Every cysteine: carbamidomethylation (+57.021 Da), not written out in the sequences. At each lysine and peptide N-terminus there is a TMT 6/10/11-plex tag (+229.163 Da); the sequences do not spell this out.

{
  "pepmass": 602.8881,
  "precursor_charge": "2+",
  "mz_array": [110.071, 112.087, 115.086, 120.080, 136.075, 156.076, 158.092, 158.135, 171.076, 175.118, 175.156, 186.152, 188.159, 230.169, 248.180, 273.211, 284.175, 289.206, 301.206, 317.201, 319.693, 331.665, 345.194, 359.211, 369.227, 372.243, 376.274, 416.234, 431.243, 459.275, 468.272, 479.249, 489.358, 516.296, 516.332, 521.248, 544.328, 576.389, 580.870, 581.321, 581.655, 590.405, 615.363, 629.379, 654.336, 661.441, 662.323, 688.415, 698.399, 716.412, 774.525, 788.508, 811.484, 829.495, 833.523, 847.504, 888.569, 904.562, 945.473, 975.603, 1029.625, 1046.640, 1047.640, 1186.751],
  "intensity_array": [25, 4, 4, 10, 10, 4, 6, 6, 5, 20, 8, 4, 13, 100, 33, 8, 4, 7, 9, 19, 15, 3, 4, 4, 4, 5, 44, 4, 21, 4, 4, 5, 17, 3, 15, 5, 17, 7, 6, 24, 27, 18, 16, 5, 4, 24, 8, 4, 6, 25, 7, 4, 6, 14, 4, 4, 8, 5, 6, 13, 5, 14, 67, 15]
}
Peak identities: {"tag ion": 230.169, "y1": 376.274, "b5": 716.412, "y4": 661.441, "b2": 431.243, "b1": 317.201, "y3": 590.405, "y2": 489.358, "b3": 544.328, "b4": 615.363, "a3": 516.332, "b6": 829.495, "y6": 888.569, "y5": 774.525, "a1": 289.206, "b6-H2O": 811.484, "b5-H2O": 698.399, "a5": 688.415}
Ranked matches:
1. SNIATLK - 99%
PTMs: only the fixed ones | Elemental formula: C48[13C]8H99N11[15N]2O15 | Theoretical neutral mass: 1203.7593 Da | Mass error: +2.0 ppm | Explained intensity: 45% | Bond coverage: 6 of 6 | Protein's organism: Nematostella vectensis

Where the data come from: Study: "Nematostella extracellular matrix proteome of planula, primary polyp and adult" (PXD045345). Organism of origin: Nematostella vectensis. Experimental condition: material: decellularized mesoglea (extracellular matrix). The digest was prepared with trypsin. Acquired on Q Exactive.